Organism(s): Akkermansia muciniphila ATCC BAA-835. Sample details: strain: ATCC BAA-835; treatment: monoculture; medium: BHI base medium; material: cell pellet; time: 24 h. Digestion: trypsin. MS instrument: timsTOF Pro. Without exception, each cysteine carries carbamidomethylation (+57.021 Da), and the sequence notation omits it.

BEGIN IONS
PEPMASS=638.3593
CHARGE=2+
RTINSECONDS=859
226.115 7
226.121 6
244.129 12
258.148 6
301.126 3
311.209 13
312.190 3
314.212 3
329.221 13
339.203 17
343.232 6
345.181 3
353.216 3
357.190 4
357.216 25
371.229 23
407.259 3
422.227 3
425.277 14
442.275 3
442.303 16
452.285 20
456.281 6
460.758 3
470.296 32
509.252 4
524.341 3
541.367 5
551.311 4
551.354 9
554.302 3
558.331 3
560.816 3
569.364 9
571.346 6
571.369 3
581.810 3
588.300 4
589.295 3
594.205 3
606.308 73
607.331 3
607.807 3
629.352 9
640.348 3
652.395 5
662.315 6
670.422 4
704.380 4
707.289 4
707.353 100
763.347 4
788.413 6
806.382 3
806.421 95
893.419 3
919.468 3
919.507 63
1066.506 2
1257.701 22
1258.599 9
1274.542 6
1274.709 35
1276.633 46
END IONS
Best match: VGSILVTPSSTSK
How sure: 0.99
Next best: none
Molecular formula: C55H98N14O20; Mass error: -3.2 ppm; Bond coverage: 7 of 12; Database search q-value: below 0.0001; Organism: Akkermansia muciniphila
Interpreted peaks:
  226.121 b3-H2O
  244.129 b3
  339.203 b4-H2O
  345.181 y7-H2O++
  357.216 b4
  371.229 internal-GSIL
  422.227 y4
  442.303 a5
  452.285 b5-H2O
  470.296 b5
  509.252 y5
  541.367 a6
  551.311 y11-H2O++
  551.354 b6-H2O
  569.364 b6
  588.300 y6-H2O
  606.308 y6
  629.352 precursor-H2O++
  652.395 b7-H2O
  670.422 b7
  707.353 y7
  788.413 y8-H2O
  806.421 y8
  919.507 y9